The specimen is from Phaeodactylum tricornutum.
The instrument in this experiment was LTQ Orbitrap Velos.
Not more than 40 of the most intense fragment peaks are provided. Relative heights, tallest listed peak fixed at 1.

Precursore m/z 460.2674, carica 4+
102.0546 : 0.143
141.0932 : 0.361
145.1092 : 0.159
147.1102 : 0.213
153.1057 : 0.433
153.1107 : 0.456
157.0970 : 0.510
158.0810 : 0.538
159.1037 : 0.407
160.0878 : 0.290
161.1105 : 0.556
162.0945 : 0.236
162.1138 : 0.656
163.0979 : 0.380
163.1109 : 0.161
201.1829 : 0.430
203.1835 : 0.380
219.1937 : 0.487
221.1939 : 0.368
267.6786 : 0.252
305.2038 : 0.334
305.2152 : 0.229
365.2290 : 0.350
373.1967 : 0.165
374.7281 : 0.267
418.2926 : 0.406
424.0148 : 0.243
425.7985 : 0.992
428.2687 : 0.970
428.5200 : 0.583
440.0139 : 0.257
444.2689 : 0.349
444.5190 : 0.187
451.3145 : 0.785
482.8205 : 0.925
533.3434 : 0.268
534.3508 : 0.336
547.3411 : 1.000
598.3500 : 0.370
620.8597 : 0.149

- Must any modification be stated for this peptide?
  Modified: yes (an iTRAQ 8-plex tag on the N-terminus, an iTRAQ 8-plex tag on K2, oxidation on M5, oxidation on M6 and an iTRAQ 8-plex tag on K7).

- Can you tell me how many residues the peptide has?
  Residues: 7.

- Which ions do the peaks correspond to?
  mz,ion
547.3411,b(4)^2+
425.7985,b(2)^2+
482.8205,b(3)^2+
451.3145,y(1)
418.2926,b(1)
598.3500,y(2)
444.2689,parent-CH4SO^4+
534.3508,y(2)-CH4SO
305.2152,tag ion
444.5190,parent-CH4SO^4+ M+1
373.1967,y(3)^2+
620.8597,b(5)^2+
102.0546,imm. E

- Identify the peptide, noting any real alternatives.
  [+304.2054]-IK[+304.2054]NEM[+15.9949]M[+15.9949]K[+304.2054], very high

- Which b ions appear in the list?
  b1, b2, b3, b4 and b5.